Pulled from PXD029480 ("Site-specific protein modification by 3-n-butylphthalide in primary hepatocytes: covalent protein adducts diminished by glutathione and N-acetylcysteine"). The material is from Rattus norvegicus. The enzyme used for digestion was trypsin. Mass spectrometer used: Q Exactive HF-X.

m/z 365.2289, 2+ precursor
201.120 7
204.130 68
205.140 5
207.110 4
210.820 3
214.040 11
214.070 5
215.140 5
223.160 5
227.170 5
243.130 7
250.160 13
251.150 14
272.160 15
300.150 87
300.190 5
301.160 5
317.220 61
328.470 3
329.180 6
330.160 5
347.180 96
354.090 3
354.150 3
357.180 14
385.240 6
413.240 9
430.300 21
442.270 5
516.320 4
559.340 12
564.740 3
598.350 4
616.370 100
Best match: IGEIIGK
Chance of being right: 0.85
Lower-ranked matches: IGEILGK (0.10)
I/L variants: identical fragment masses.
Modifications: none; Formula: C33H60N8O10; Bond coverage: 4 of 6; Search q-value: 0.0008; Measured neutral mass: 728.443 Da; Specificity: one end was not made by the enzyme; Order not fixed by the main ion series: I5-K7
Fragment ions (top candidate):
616.370: y6
300.150: b3
317.220: y3
430.300: y4
272.160: a3
559.340: y5
413.240: b4
300.190: y3-17
598.350: y6-18